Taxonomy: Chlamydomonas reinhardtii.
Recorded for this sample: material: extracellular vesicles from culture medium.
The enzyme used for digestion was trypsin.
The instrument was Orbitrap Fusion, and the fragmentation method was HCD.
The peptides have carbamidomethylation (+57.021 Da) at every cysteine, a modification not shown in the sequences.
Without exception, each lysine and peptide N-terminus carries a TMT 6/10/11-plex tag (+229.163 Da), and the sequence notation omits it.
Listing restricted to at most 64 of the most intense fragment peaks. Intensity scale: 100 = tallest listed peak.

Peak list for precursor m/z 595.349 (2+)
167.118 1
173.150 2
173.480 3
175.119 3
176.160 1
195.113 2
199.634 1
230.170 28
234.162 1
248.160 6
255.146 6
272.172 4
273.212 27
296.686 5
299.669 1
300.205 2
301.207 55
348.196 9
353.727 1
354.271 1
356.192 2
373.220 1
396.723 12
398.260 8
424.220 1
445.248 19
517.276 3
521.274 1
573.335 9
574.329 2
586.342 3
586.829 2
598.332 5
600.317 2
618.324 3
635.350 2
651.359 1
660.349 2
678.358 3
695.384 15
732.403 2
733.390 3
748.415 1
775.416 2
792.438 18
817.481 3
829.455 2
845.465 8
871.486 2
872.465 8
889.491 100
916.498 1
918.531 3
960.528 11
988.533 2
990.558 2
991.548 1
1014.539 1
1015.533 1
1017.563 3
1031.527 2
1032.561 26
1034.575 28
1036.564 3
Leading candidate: APPPPQTPR (99%)
Modifications: only the fixed ones
Molecular formula: C51[13C]4H89N14[15N]O14
Calculated mass: 1188.6818 Da
Explained intensity: 71%
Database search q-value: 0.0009
Source protein: Uncharacterized protein (CHLRE_15g641451v5, A0A2K3CWV5)
Location: 433-441
Species: Chlamydomonas reinhardtii
Neutral mass: 1188.683 Da
Order not fixed by the main ion series: P5-Q6
Labelled peaks:
167.118 1 PP-CO internal
173.150 2 unassigned
173.480 3 unassigned
175.119 3 y1
176.160 1 unassigned
195.113 2 PP internal
199.634 1 unassigned
230.170 28 cleaved tag
234.162 1 unassigned
248.160 6 unassigned
255.146 6 y2-NH3
272.172 4 y2
273.212 27 a1
296.686 5 unassigned
299.669 1 y5++
300.205 2 unassigned
301.207 55 b1
348.196 9 y6++
353.727 1 unassigned
354.271 1 unassigned
356.192 2 y3-NH3
373.220 1 y3
396.723 12 y7++
398.260 8 b2
424.220 1 PPQT internal
445.248 19 y8++
517.276 3 PPPPQ internal
521.274 1 PPPQT internal
573.335 9 unassigned
574.329 2 unassigned
586.342 3 precursor-H2O++
586.829 2 unassigned
598.332 5 y5
600.317 2 unassigned
618.324 3 PPPPQT internal
635.350 2 unassigned
651.359 1 unassigned
660.349 2 unassigned
678.358 3 y6-NH3
695.384 15 y6
732.403 2 unassigned
733.390 3 unassigned
748.415 1 unassigned
775.416 2 y7-NH3
792.438 18 y7
817.481 3 b6
829.455 2 unassigned
845.465 8 unassigned
871.486 2 y8-H2O
872.465 8 y8-NH3
889.491 100 y8
916.498 1 unassigned
918.531 3 b7
960.528 11 unassigned
988.533 2 unassigned
990.558 2 unassigned
991.548 1 unassigned
1014.539 1 unassigned
1015.533 1 unassigned
1017.563 3 unassigned
1031.527 2 unassigned
1032.561 26 unassigned
1034.575 28 unassigned
1036.564 3 unassigned